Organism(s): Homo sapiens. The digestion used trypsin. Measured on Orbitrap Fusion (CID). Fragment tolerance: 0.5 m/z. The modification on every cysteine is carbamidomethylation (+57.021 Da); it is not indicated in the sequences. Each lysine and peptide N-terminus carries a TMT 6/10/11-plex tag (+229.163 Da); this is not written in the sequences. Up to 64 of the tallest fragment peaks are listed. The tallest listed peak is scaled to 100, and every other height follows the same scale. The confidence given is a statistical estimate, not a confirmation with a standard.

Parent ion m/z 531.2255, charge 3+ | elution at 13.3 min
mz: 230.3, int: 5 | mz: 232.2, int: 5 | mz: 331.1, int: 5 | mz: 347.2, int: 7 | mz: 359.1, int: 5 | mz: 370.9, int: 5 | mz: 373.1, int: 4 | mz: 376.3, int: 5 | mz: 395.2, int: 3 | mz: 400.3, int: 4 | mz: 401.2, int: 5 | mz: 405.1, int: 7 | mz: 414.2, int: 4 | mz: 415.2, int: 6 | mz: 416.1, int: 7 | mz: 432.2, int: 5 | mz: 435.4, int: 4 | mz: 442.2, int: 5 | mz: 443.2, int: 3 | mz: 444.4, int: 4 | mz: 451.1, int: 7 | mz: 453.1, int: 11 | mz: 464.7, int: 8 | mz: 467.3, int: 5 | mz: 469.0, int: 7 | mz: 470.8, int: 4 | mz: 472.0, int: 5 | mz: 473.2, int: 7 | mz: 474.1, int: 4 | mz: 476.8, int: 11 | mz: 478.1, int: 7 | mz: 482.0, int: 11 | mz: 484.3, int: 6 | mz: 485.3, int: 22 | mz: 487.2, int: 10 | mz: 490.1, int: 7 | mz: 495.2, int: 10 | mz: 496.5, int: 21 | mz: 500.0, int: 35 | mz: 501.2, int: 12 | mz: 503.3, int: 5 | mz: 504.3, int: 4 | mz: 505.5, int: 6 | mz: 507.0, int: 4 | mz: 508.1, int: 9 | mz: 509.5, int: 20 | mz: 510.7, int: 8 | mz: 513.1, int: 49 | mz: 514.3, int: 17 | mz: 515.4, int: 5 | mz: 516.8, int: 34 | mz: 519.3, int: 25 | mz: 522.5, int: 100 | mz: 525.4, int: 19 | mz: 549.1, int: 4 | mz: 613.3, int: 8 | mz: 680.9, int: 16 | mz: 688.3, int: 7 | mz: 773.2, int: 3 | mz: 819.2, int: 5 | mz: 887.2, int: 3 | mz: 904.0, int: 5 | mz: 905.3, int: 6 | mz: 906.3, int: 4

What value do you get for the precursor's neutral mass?
Mass (neutral) 1590.655 Da, computed as (m/z − 1.00728) × 3.

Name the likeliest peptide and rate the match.
1. CSPNMCEHDGR (99%)

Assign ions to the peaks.
mz,ion
509.5,y8++
525.4,p-H2O+++
680.9,b9++
453.1,y7++
613.3,y5
688.3,b4
347.2,y3
484.3,y4
232.2,y2
773.2,y6

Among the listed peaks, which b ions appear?
b4 and b9.

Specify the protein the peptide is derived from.
Contactin-associated protein 1 (CNTNAP1, P78357), residues 544 to 554.

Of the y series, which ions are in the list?
y2, y3, y4, y5, y6, y7 and y8.